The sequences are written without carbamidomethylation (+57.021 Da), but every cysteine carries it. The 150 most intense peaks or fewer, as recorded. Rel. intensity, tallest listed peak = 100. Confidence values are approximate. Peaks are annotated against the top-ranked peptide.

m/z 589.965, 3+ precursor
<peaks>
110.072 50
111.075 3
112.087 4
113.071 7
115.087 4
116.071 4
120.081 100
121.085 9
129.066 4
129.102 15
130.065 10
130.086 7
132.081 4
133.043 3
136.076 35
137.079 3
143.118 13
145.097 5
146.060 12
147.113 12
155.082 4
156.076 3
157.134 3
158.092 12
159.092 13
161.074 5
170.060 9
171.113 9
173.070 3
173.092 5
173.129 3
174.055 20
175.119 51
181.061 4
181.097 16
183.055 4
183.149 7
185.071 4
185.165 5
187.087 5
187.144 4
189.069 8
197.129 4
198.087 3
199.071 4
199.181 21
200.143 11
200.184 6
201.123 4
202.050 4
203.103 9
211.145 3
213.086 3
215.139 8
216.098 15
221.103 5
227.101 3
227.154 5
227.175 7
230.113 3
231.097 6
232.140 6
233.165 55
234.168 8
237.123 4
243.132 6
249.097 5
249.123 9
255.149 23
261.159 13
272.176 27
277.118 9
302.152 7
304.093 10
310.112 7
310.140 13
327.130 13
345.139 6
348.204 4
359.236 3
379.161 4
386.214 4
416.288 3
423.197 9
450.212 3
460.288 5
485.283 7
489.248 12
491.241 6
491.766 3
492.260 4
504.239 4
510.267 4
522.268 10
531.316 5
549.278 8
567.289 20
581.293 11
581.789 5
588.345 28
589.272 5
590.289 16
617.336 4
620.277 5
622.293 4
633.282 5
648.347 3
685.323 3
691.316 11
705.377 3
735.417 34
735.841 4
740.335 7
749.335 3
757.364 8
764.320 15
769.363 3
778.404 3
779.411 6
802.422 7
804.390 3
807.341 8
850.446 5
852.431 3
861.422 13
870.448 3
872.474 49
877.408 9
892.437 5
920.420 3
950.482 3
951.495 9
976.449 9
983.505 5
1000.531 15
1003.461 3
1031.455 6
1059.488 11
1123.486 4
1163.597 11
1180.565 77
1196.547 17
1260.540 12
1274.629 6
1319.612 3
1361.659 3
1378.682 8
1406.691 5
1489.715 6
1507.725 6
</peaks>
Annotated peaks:
- y1 +R, 175.12
- y3 +AL, 359.24
- y4 +T, 460.29
- y6 +GA, 588.35
- y7 +F, 735.42
- y8 +H, 872.47
- y9 +Q, 1000.53
- y10 +Y, 1163.60
- y12 +SQ, 1378.68
- y13 +E, 1507.73
- b2 +LF, 261.16
- y1-NH3, 158.09
- y9-NH3, 983.51
- y9-H2O++, 491.77
- y9-NH3++, 492.26
- y11-NH3, 1274.63
- y12-NH3, 1361.66
- y13-H2O, 1489.72
- a2, 233.17
- int GA, 129.07
- int AT-CO, 145.10
- int AT-H2O, 155.08
- int AT, 173.09
- int SQ-H2O, 198.09
- int SQ, 216.10
- int GAT, 230.11
- int FE-CO, 249.12
- int FE, 277.12
- int ESQ-H2O, 327.13
- int ESQ, 345.14
- int SQY, 379.16
- immonium H, 110.07
- immonium R-NH3, 112.09
- immonium F, 120.08
- immonium Y, 136.08
- immonium H 13C, 111.08
- immonium F 13C, 121.09
- immonium Y 13C, 137.08
- a2 13C, 234.17
Peptide: LFESQYQHFGATALR
Confidence: 0.99
Other possibilities: none in contention
Modifications: none | Theoretical neutral mass: 1766.8740 Da | Share of listed intensity explained: 41% | Residues whose order the peaks leave open: L1-F2, S4-Q5, G10-A11, A13-L14

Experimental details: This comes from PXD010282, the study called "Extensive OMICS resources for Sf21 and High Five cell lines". Species listed for the study: Spodoptera frugiperda and Trichoplusia ni. The protease used was trypsin. Fragment peaks have been charge-reduced to 1+ wherever their charge could be determined.